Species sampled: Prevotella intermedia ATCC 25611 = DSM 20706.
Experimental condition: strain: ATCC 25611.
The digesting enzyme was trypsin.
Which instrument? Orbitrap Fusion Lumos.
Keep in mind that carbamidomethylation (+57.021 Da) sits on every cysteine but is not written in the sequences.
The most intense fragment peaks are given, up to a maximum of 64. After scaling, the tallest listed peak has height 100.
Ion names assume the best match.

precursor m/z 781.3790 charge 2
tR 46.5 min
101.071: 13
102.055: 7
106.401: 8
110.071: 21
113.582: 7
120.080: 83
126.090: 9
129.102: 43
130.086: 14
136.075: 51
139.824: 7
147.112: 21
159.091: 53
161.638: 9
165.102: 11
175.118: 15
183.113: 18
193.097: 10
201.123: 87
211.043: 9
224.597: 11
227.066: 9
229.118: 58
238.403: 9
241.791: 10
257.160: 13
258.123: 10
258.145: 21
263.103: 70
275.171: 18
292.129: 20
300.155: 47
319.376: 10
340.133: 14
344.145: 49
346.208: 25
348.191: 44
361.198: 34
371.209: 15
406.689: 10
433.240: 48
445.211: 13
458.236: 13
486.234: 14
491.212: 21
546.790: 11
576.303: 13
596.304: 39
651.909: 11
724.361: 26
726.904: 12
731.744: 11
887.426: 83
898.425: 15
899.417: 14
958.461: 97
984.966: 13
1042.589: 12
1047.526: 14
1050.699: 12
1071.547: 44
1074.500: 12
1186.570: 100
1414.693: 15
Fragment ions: y(1) (147.112), y(2) (275.171), y(3) (346.208), y(4) (433.240), y(5) (596.304), y(6) (724.361), y(7) (887.426), y(8) (958.461), y(9) (1071.547), y(10) (1186.570), y(12) (1414.693), b(2) (263.103), b(4) (491.212), y(1)-H2O (129.102), y(1)-NH3 (130.086), y(2)-H2O (257.160), y(2)-NH3 (258.145), a(3) (348.191), internal N[Deamidated]I-CO (201.123), internal N[Deamidated]I (229.118), internal YQ (292.129), internal DLA (300.155), internal N[Deamidated]ID (344.145), imm. Q (101.071), imm. F (120.080), imm. Y (136.075)
Possible sequences:
  FN[Deamidated]IDLAYQYSAQK, probability 99%
PTMs: deamidation on N2 | Calculated mass: 1560.7460 Da